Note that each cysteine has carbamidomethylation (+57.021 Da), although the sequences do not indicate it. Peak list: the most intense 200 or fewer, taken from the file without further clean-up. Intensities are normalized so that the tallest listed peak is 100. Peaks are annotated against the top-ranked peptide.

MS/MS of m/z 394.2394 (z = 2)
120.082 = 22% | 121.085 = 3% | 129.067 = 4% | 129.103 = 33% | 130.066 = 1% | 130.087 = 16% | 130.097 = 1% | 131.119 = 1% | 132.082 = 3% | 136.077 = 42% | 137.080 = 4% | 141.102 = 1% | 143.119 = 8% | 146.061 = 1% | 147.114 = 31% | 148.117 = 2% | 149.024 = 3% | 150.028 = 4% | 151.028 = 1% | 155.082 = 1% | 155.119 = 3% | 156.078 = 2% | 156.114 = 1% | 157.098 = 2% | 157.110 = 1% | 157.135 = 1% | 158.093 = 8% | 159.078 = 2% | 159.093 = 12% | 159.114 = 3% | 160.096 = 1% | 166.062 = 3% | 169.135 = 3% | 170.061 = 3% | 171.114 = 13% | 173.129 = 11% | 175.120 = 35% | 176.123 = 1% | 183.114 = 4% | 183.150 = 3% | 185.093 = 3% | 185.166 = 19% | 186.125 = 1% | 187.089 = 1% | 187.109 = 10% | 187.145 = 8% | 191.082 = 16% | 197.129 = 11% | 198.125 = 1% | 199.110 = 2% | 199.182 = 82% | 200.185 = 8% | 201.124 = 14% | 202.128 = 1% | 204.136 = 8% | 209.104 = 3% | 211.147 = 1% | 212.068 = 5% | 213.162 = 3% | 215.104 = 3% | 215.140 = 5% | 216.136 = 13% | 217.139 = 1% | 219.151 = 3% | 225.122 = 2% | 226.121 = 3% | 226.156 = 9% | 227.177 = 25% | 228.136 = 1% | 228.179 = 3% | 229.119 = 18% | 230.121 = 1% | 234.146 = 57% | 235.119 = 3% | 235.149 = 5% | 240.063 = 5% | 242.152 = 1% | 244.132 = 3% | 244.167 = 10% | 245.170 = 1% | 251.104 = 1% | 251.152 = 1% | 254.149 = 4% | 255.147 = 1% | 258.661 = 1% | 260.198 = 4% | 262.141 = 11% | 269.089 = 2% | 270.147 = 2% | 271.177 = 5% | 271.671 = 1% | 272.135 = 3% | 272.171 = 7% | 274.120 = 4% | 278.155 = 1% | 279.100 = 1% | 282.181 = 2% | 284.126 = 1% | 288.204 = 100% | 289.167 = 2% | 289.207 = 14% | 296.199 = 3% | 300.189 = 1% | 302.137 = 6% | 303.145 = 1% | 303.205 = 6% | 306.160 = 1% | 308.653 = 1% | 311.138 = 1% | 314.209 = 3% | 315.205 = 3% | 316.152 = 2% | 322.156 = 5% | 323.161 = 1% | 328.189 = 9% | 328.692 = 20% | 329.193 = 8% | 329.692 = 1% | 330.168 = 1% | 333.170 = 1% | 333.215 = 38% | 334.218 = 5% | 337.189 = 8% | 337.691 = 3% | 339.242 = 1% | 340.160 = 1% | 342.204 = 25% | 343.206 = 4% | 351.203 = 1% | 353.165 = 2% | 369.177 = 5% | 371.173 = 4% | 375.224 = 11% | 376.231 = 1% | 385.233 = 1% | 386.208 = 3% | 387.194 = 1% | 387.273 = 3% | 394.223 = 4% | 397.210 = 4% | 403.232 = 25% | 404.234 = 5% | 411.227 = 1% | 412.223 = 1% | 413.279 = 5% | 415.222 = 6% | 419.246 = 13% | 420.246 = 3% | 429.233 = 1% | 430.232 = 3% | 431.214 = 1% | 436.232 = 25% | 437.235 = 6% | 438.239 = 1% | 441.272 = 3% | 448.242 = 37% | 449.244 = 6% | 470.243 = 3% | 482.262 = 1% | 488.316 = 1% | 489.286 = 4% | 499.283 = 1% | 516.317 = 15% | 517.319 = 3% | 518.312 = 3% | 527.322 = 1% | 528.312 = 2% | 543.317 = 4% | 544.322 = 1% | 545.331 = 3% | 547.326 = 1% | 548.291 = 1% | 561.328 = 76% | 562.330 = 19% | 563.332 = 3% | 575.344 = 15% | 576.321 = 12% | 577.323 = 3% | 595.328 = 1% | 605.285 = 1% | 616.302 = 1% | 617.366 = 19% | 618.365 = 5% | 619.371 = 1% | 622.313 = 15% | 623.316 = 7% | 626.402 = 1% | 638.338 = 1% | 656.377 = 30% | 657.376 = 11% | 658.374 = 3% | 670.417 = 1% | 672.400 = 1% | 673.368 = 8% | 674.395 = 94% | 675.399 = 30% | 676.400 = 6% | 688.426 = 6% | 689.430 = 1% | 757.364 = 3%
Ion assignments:
175.12	y1
288.20	y2
403.23	y3
516.32	y4
258.66	y4++
617.37	y5
171.11	b2
157.11	y1-H2O
158.09	y1-NH3
271.18	y2-NH3
386.21	y3-NH3
656.38	y6-H2O
328.69	y6-H2O++
254.15	b3-H2O
482.26	b5-H2O
143.12	a2
244.17	a3
385.23	precursor-H2O++
330.17	internal TLD
342.20	internal LDL
176.12	y1 M+1
245.17	a3 M+1
289.21	y2 M+1
329.19	y6-H2O++ M+1
329.69	y6-H2O++ M+2
343.21	internal LDL M+1
404.23	y3 M+1
517.32	y4 M+1
618.37	y5 M+1
619.37	y5 M+2
657.38	y6-H2O M+1
658.37	y6-H2O M+2
Interpretation: LGTLDLR, 99%
PTMs: none; Chemical formula: C34H62N10O11; Theoretical neutral mass: 786.4600 Da; Precursor error: +5.4 ppm; Explained intensity: 24%; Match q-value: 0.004; Stretches of unproven order: L1-G2

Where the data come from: Organism: Arabidopsis thaliana. Proteolysis: trypsin. The mass spectrometer used for acquisition was Q Exactive.